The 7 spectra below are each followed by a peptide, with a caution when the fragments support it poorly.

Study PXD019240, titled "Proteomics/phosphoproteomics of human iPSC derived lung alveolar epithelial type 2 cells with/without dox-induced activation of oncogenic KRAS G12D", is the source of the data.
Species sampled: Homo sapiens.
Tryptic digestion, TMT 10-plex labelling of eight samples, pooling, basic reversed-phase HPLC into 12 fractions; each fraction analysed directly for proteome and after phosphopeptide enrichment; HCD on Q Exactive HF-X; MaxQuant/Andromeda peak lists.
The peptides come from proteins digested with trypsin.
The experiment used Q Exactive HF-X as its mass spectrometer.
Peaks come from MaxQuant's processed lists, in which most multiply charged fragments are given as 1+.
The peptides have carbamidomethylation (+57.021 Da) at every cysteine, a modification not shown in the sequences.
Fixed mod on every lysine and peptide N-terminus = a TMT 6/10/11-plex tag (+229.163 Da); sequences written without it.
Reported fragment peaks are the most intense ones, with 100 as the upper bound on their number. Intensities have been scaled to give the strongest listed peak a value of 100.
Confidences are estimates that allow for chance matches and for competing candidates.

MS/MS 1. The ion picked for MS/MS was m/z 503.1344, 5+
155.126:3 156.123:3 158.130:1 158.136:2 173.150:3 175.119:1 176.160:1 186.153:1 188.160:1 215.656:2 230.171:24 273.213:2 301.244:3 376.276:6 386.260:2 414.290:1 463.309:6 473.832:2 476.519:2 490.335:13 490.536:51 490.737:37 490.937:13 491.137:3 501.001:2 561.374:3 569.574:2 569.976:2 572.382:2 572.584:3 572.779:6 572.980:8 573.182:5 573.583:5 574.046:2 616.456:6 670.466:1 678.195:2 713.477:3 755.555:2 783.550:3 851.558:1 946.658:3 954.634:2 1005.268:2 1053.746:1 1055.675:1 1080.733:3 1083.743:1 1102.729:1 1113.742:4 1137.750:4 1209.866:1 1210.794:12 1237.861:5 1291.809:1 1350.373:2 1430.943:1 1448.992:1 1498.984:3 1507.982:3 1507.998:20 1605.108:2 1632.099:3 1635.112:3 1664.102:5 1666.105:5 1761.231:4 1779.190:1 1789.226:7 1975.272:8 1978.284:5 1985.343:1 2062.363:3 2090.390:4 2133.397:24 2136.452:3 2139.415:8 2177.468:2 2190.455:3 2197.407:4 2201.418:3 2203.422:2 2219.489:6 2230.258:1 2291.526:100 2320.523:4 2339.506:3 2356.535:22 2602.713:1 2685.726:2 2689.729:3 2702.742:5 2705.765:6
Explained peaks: 230.171 whole tag | 376.276 y1 | 463.309 y2 | 490.335 precursor-CH4SO^5 | 670.466 b2-CH4SO | 783.550 b3-CH4SO | 1113.742 y6 | 1210.794 y7 | 1237.861 b5-CH4SO | 1789.226 b8-CH4SO | 1985.343 b10-CH4SO
Proposed sequence: M(+15.99)KLPKPPKPVSK
Certainty: good
Other possibilities: none
Chemical formula: C103[13C]20H212N21[15N]5O25S; Cleavages seen: 4 of 11

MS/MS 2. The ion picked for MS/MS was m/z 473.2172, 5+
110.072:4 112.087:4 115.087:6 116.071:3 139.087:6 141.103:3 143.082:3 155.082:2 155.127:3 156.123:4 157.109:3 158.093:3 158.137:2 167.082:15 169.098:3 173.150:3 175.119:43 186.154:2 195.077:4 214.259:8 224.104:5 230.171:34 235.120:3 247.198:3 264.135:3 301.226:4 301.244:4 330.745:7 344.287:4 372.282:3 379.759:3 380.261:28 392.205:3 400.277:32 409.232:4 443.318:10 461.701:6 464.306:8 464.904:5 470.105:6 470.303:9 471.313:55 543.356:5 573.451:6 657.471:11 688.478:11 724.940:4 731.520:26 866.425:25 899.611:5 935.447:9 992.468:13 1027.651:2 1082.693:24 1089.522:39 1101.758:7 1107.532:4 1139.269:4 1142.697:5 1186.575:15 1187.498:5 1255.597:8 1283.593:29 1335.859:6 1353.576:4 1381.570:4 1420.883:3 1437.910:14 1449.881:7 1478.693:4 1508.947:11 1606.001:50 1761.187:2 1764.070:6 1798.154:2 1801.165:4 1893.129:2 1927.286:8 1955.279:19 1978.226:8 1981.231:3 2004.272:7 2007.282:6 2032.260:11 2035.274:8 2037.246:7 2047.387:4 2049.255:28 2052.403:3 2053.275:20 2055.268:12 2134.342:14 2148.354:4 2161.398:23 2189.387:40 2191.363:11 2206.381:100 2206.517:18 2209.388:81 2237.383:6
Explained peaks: 110.072 imm(H) | 112.087 imm(R-NH3) | 157.109 y1-H2O | 158.093 y1-NH3 | 175.119 y1 | 230.171 whole tag | 301.244 a1 | 372.282 a2 | 400.277 b2 | 443.318 a3 | 471.313 b3 | 866.425 y7 | 935.447 y8-H3PO4 | 992.468 y9-H3PO4 | 1089.522 y10-H3PO4 | 1186.575 y11-H3PO4 | 1187.498 y10 | 1353.576 y12-H3PO4
Proposed sequence: VAAAAGSGPS(+79.97)PPGS(+79.97)PGHDRER
Certainty: fair
Other possibilities: VAAAAGS(+79.97)GPSPPGS(+79.97)PGHDRER (speculative)

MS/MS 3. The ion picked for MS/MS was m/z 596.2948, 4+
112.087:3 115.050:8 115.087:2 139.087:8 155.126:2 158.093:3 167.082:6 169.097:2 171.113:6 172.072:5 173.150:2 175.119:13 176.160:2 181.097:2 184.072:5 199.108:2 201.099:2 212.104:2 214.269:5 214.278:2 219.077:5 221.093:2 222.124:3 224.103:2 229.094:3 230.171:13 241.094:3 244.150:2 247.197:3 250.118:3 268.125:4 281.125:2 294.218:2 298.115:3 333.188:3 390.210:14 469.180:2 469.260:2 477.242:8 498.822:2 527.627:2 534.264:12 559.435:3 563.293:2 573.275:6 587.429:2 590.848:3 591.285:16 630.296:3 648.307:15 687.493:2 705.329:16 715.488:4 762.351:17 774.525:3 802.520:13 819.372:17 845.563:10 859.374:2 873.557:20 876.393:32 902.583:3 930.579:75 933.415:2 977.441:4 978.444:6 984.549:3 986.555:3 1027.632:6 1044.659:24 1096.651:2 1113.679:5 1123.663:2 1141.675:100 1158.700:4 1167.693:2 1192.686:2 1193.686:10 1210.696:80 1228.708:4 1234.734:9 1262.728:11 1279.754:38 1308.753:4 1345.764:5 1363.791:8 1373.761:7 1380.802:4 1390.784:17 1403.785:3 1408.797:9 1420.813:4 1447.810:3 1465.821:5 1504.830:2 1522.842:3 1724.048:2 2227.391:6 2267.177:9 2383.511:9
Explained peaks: 112.087 imm(R-NH3) | 115.050 int. GG | 158.093 y1-NH3 | 171.113 int. PT-CO | 172.072 int. GGG | 175.119 y1 | 181.097 int. PT-H2O | 199.108 int. PT | 212.104 int. PN | 229.094 int. GGGG | 230.171 whole tag | 294.218 b1++ | 333.188 y3 | 390.210 y4 | 477.242 y5 | 534.264 y6 | 559.435 a1 | 573.275 y7-H2O | 587.429 b1 | 591.285 y7 | 630.296 y8-H2O | 648.307 y8 | 687.493 a2 | 705.329 y9 | 715.488 b2 | 762.351 y10 | 774.525 a3 | 802.520 b3 | 819.372 y11 | 845.563 a4 | 859.374 y12-NH3 | 873.557 b4 | 876.393 y12 | 902.583 a5 | 930.579 b5 | 977.441 y13 | 1027.632 b6 | 1113.679 a7 | 1123.663 b7-H2O | 1141.675 b7 | 1210.696 b8-H3PO4 | 1408.797 b10-H3PO4 | 1465.821 b11-H3PO4 | 1522.842 b12-H3PO4
Proposed sequence: KQSAGPNS(+79.97)PTGGGGGGGSGGTR
Certainty: good
Other possibilities: KQSAGPNSPT(+79.97)GGGGGGGSGGTR (speculative)
Chemical formula: C87[13C]8H159N30[15N]2O37P; Cleavages seen: 19 of 21

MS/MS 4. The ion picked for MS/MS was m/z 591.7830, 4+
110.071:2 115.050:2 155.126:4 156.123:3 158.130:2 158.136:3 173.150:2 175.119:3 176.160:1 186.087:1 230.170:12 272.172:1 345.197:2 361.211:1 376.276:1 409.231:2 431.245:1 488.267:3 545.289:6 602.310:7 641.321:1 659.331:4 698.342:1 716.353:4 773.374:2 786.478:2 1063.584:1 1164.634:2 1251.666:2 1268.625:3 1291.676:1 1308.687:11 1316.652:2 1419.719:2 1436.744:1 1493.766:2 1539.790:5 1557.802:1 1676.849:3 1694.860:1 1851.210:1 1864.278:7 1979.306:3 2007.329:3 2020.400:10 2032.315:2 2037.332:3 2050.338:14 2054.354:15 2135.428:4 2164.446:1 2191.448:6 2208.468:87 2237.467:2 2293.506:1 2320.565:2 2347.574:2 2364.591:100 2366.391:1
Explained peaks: 175.119 y1 | 230.170 whole tag | 431.245 b3 | 488.267 b4 | 545.289 b5 | 602.310 b6 | 641.321 b7-H2O | 659.331 b7 | 698.342 b8-H2O | 716.353 b8 | 773.374 b9 | 786.478 y5-H3PO4 | 1063.584 y7-H3PO4 | 1164.634 y8-H3PO4 | 1251.666 y9-H3PO4 | 1308.687 y10-H3PO4 | 1436.744 y11-H3PO4 | 1493.766 y12-H3PO4
Proposed sequence: GSGGGGGGGGQGSTNYGKS(+79.97)QR
Certainty: good
Other possibilities: none
Chemical formula: C86[13C]8H153N30[15N]2O37P; Cleavages seen: 8 of 20

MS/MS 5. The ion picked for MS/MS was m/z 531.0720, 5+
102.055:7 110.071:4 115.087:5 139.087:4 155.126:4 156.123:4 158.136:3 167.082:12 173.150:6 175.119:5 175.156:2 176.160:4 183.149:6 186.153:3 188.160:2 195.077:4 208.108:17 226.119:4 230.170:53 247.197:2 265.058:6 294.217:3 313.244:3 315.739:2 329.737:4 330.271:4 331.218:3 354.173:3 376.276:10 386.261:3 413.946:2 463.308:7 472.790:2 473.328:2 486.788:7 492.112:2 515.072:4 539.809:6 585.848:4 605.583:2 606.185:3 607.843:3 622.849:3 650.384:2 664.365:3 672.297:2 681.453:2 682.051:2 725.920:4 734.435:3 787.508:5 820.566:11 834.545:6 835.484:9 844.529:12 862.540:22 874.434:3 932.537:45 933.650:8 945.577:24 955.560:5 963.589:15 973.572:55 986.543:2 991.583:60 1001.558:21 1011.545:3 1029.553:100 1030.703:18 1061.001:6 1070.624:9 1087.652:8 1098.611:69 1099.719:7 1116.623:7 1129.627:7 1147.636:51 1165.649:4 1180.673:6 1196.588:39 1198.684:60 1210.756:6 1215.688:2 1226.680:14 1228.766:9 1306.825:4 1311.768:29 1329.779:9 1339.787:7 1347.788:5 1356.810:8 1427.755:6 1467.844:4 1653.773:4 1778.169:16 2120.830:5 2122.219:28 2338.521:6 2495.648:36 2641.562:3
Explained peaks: 102.055 imm(E) | 230.170 whole tag | 331.218 b1 | 376.276 y1 | 539.809 b6++ | 622.849 b8-H3PO4++ | 734.435 y4 | 834.545 a4 | 835.484 y5 | 844.529 b4-H2O | 862.540 b4 | 932.537 y6 | 963.589 a5 | 973.572 b5-H2O | 991.583 b5 | 1001.558 y7-H3PO4 | 1098.611 y8-H3PO4 | 1147.636 b7-H3PO4 | 1196.588 y8
Proposed sequence: TSSKESS(+79.97)PIPS(+79.97)PTSDRK
Certainty: good
Other possibilities: none
Chemical formula: C98[13C]12H188N25[15N]3O42P2; Cleavages seen: 9 of 16

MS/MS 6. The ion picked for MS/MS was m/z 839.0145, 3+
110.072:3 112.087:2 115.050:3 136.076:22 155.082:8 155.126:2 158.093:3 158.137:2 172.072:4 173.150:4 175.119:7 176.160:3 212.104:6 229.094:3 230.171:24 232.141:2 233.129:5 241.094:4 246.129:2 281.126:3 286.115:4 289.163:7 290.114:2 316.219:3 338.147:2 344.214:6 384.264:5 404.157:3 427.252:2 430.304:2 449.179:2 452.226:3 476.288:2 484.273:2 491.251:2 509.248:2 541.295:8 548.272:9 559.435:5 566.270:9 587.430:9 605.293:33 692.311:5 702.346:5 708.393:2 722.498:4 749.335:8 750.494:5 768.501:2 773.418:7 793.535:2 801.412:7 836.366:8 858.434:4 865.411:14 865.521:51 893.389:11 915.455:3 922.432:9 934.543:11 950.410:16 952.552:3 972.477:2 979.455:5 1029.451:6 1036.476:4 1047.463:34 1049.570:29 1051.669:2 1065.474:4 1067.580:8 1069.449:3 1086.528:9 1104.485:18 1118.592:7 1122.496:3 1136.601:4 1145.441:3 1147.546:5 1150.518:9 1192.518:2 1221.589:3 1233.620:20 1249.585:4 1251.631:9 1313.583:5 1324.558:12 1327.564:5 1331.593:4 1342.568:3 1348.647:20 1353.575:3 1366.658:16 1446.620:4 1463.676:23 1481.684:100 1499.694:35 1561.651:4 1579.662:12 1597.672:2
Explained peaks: 112.087 imm(R-NH3) | 136.076 imm(Y) | 158.093 y1-NH3 | 172.072 int. GGG | 175.119 y1 | 212.104 int. GGP | 229.094 int. GGN | 230.171 whole tag | 232.141 y2 | 286.115 int. GGGN | 289.163 y3 | 316.219 a1 | 344.214 b1 | 427.252 b2-CH4SO | 452.226 y4 | 484.273 b3-CH4SO | 491.251 b2 | 509.248 y5 | 541.295 b4-CH4SO | 548.272 b3 | 566.270 y6 | 605.293 b4 | 692.311 y8-H3PO4 | 702.346 b5 | 749.335 y9-H3PO4 | 801.412 b6-CH4SO | 836.366 y10-H3PO4 | 858.434 b7-CH4SO | 865.411 b6 | 893.389 y11-H3PO4 | 915.455 b8-CH4SO | 922.432 b7 | 950.410 y12-H3PO4 | 972.477 b9-CH4SO | 979.455 b8 | 1036.476 b9 | 1047.463 y13-H3PO4 | 1104.485 y14-H3PO4 | 1145.441 y13 | 1150.518 b10 | 1249.585 b11-CH4SO | 1313.583 b11 | 1353.575 b12-NH3
Proposed sequence: NM(+15.99)GGPYGGGNYGPGGSGGS(+79.97)GGYGGR
Certainty: firm
Other possibilities: none
Chemical formula: C98[13C]4H149N31[15N]O39PS; Cleavages seen: 18 of 24

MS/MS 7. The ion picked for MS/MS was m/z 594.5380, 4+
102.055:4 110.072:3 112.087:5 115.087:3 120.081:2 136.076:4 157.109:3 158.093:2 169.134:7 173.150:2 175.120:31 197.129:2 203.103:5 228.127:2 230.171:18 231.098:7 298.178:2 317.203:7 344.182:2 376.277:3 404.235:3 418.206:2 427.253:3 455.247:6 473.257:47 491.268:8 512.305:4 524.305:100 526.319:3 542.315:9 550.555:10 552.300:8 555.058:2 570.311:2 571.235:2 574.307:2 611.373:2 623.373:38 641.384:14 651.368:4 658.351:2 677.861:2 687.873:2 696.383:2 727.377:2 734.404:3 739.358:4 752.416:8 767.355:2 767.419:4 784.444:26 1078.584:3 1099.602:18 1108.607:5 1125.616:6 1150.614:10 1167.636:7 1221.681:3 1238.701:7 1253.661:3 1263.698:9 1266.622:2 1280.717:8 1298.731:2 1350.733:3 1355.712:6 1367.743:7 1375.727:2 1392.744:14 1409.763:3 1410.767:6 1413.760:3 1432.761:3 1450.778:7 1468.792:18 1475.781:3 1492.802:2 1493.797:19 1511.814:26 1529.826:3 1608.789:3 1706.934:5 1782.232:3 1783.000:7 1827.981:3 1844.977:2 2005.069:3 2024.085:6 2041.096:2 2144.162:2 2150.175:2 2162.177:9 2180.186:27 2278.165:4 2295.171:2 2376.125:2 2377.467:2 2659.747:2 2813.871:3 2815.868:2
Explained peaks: 102.055 imm(E) | 112.087 imm(R-NH3) | 157.109 y1-H2O | 158.093 y1-NH3 | 175.120 y1 | 230.171 whole tag | 298.178 int. PVT | 317.203 b1 | 344.182 int. TEL | 404.235 b2 | 418.206 y3 | 473.257 b3-H3PO4 | 570.311 b4-H3PO4 | 571.235 b3 | 574.307 y4 | 739.358 a5 | 767.355 b5 | 767.419 y6-NH3 | 784.444 y6 | 1167.636 y10-H3PO4 | 1280.717 y11-H3PO4 | 1409.763 y12-H3PO4 | 1608.789 y13 | 1706.934 y15-H3PO4
Proposed sequence: SSS(+79.97)PVTELASRS(+79.97)PIRQDR
Certainty: fair
Other possibilities: SSS(+79.97)PVTELAS(+79.97)RSPIRQDR (speculative)